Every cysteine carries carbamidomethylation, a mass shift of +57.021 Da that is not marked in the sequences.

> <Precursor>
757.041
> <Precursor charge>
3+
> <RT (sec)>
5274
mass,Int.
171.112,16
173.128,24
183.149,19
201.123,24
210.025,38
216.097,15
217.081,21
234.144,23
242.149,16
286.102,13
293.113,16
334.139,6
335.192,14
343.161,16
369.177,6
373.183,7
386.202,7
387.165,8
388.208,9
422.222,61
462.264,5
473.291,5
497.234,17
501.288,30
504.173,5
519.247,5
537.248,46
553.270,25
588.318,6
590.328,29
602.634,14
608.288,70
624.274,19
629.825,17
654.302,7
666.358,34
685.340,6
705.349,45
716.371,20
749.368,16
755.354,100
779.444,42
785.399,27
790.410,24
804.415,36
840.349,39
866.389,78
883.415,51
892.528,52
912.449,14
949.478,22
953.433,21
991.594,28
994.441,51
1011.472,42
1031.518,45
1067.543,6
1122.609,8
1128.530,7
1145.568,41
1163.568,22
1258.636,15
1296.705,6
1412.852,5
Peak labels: {"755.354": "y7", "866.389": "y8-NH3", "608.288": "y6", "422.222": "y4", "883.415": "y8", "994.441": "y9-NH3", "537.248": "y5", "1031.518": "b9", "1011.472": "y9", "1145.568": "b10", "501.288": "b4", "785.399": "b7-H2O", "173.128": "internal-LS-CO", "201.123": "internal-LS", "234.144": "y2", "716.371": "b6", "497.234": "y9-H2O++", "629.825": "b11++", "242.149": "internal-QL", "343.161": "internal-LDN", "749.368": "b13-NH3++", "216.097": "internal-SQ", "1258.636": "b11", "335.192": "y3", "1128.530": "b10-NH3", "369.177": "y7-H2O++", "588.318": "b5", "685.340": "b12-NH3++", "334.139": "internal-FAD", "473.291": "a4", "519.247": "y5-H2O"}
Proposed sequence: KMQLSQSLDNLQQFADSTSK (confidence 0.99)
Modified residues: none
Bonds covered: 13 of 19
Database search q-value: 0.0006
Termini: one end was not made by the enzyme
Order not shown by the fragments: K1-L4, S7-D9, S19-K20

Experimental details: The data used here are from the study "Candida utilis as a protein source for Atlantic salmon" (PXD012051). Origin (species): Salmo salar. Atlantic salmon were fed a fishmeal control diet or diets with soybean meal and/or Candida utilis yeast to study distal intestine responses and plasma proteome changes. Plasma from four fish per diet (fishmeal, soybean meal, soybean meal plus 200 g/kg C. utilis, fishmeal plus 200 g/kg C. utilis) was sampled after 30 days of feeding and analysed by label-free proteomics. Conditions of this sample: material: blood plasma. Protease used: trypsin. What were the spectra measured on? Q Exactive.